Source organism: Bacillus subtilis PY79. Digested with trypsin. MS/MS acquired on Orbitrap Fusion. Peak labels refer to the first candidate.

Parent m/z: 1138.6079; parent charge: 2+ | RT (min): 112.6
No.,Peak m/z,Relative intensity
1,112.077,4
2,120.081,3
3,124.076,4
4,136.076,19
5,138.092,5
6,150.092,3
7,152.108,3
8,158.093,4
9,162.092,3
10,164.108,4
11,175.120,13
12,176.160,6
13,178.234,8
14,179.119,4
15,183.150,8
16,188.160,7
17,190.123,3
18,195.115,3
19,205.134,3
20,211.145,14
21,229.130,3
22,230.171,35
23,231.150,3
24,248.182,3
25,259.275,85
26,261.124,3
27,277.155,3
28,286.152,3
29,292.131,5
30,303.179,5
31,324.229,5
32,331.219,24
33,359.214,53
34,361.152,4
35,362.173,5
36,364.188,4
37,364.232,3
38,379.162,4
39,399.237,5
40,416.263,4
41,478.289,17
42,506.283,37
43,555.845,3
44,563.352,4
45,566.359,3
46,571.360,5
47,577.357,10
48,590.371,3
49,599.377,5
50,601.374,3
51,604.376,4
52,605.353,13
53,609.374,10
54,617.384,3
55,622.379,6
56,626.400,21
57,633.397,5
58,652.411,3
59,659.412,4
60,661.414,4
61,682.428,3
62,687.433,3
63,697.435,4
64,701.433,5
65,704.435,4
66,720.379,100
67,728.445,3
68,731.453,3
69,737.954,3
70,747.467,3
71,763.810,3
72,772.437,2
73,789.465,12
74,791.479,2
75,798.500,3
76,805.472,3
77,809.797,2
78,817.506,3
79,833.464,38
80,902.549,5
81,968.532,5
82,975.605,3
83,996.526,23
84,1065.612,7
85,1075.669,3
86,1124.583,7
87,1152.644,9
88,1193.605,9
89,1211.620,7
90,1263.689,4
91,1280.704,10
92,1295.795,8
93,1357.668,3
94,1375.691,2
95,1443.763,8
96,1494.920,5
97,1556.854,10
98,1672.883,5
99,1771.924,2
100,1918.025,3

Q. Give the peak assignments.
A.
y1 175.12
y3 303.18
y4 416.26
y6 626.40
y7 789.47
y8 902.55
y9 1065.61
y10 1152.64
y11 1280.70
y12 1443.76
y13 1556.85
y16 1918.03
b1 359.21
b2 506.28
b3 605.35
b4 720.38
b5 833.46
b6 996.53
b7 1124.58
b8 1211.62
y1-NH3 158.09
y2-NH3 229.13
y3-NH3 286.15
y4-NH3 399.24
y6-NH3 609.37
y7-NH3 772.44
y11-NH3 1263.69
b8-H2O 1193.61
b9-NH3 1357.67
a1 331.22
a2 478.29
a3 577.36
a5 805.47
a6 968.53
PL-CO internal 183.15
PL internal 211.15
YP internal 261.12
LY internal 277.16
YQ internal 292.13
PLL internal 324.23
YQS-H2O internal 361.15
FVD internal 362.17
SYL internal 364.19
YQS internal 379.16
immonium F 120.08
immonium Y 136.08
intact tag 230.17

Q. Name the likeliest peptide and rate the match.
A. {"(+229.16)-EFVDLYQSYLYPLLGAR": "99%"}

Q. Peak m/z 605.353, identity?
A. For m/z 605.353, the assignment is b3: the first 3 residues (EFV), charge 1+.

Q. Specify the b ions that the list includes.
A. b1, b2, b3, b4, b5, b6, b7 and b8.

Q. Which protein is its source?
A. Uncharacterized protein YxbB (yxbB, P46326), residues 12 to 28.